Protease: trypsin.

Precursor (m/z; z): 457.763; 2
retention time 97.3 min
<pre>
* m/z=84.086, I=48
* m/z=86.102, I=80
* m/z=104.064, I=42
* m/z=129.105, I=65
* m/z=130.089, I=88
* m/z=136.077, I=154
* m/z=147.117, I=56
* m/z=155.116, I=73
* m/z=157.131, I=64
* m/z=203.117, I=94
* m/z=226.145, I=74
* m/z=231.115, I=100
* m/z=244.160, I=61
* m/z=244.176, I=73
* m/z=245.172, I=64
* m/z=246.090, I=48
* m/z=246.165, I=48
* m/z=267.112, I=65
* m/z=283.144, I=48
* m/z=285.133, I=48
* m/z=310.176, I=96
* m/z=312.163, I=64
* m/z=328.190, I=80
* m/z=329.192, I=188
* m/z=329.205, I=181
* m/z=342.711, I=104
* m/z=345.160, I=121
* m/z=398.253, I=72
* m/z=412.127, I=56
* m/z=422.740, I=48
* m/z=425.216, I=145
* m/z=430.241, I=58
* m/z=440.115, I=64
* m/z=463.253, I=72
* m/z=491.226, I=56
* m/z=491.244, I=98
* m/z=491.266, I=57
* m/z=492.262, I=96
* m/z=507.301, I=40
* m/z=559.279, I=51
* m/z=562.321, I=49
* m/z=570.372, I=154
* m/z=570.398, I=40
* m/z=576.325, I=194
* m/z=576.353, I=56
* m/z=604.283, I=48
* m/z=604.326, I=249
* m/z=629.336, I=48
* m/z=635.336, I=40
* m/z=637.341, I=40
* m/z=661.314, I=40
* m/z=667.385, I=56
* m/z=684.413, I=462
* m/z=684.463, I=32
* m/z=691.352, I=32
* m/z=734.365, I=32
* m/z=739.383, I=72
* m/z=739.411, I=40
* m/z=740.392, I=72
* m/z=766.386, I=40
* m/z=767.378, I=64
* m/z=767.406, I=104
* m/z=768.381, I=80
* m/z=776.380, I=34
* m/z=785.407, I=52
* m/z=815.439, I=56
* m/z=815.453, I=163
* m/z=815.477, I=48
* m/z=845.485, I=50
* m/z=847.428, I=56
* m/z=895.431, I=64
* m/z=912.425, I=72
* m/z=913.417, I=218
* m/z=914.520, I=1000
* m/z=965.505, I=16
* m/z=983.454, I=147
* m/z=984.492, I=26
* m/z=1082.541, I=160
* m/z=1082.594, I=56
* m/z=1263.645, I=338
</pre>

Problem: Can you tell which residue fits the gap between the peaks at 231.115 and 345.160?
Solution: They sit 114.045 apart, and that matches asparagine (N) (residue mass 114.043).

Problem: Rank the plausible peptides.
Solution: VMNIKPGR
Confidence in the match: fairly confident, 95%

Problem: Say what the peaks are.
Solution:
914.52	precursor
684.41	y6
329.19	y3
815.45	y7
570.37	y5
345.16	b3
342.71	y6 2+
231.12	b2
203.12	a2
312.16	y3-NH3
667.39	y6-NH3

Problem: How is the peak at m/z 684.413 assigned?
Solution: m/z: 684.413 | Ion: y6 | Description: the last 6 residues (NIKPGR), charge 1+